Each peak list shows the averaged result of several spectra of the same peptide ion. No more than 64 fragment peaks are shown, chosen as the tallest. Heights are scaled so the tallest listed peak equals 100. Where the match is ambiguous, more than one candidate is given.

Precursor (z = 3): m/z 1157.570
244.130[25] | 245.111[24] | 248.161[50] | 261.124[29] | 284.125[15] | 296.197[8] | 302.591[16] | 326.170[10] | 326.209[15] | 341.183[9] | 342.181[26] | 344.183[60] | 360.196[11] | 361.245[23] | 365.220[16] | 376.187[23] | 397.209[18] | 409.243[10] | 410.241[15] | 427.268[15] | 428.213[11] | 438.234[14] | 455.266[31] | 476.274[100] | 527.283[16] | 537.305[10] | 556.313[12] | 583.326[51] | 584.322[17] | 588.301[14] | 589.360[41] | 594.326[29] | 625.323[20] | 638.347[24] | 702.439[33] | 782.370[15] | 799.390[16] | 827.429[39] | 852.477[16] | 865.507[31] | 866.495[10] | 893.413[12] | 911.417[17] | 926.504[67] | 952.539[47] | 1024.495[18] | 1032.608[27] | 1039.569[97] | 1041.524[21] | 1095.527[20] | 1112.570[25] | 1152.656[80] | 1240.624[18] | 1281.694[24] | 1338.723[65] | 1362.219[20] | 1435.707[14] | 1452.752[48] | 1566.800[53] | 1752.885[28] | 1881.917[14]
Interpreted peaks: y4 (476.274), y9 (1039.569), y10 (1152.656), y12 (1338.723), y14 (1566.800), y2 (248.161), y13 (1452.752), y8 (952.539), y5 (589.360), y6 (702.439), b5 (455.266), y7 (865.507), y15 (1752.885), b4 (342.181), b11 (1112.570), y11 (1281.694), y3 (361.245), b10 (1041.524), b11-NH3 (1095.527), b10-NH3 (1024.495), b12 (1240.624), b9-NH3 (911.417), b8 (799.390), b8-NH3 (782.370), a5 (427.268), y16 (1881.917), b5-NH3 (438.234), b6 (556.313)
Peptide: GGLNLTNEELAQTFTEWNNGELSSYLIDITK (confidence 90%)
Modified residues: none; Elemental formula: C153H236N38O54; Calculated mass: 3469.6889 Da; Bonds covered: 22 of 30

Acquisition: The sample derives from Escherichia coli. These are HCD spectra.